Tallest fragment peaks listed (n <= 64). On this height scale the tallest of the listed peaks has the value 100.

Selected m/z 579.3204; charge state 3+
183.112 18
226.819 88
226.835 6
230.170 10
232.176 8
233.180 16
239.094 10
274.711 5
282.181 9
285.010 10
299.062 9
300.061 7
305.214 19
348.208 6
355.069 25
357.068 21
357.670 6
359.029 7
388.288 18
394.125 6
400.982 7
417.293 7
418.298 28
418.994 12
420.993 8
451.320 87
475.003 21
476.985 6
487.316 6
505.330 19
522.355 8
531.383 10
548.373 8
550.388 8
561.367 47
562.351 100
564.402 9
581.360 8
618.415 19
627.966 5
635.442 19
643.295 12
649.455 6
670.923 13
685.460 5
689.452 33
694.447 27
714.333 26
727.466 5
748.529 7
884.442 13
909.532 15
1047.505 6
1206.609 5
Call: (tmtpro)-LSIAYGIAQ(deam)AMHR
ID confidence: probable
Modifications: a TMTpro tag on the N-terminus and deamidation on Q9
Mass error: -1.0 ppm
Backbone bonds with an ion: 8 of 12
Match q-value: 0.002
Measured neutral mass: 1734.939 Da
Fragment annotation: 305.214: intact tag | 357.670: y6 2+ | 418.298: b1 | 487.316: b2-H2O | 505.330: b2 | 618.415: b3 | 643.295: y5 | 689.452: b4 | 714.333: y6 | 884.442: y8 | 909.532: b6 | 1047.505: y9

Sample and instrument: Enzyme: trypsin. Run on Orbitrap Fusion Lumos.